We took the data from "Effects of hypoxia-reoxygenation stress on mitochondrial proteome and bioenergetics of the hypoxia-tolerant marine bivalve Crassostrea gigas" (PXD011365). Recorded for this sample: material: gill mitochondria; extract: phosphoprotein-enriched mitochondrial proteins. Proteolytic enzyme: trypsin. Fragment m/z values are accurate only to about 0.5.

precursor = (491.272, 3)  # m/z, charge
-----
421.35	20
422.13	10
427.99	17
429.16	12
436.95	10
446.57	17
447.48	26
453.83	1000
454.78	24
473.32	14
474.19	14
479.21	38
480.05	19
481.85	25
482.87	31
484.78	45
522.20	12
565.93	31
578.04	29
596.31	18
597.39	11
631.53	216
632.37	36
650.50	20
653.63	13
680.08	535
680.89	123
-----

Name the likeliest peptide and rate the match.
IPMSPAIKNEIMK
Chance of being right: 99%
Next best: none

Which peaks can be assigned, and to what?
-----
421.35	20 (?)
422.13	10 (?)
427.99	17 (?)
429.16	12 (?)
436.95	10 (?)
446.57	17 (?)
447.48	26 (?)
453.83	1000 (y12^3)
454.78	24 (?)
473.32	14 (?)
474.19	14 (?)
479.21	38 (?)
480.05	19 (?)
481.85	25 (?)
482.87	31 (?)
484.78	45 (?)
522.20	12 (?)
565.93	31 (y10^2)
578.04	29 (?)
596.31	18 (?)
597.39	11 (?)
631.53	216 (y11^2)
632.37	36 (?)
650.50	20 (?)
653.63	13 (?)
680.08	535 (y12^2)
680.89	123 (?)
-----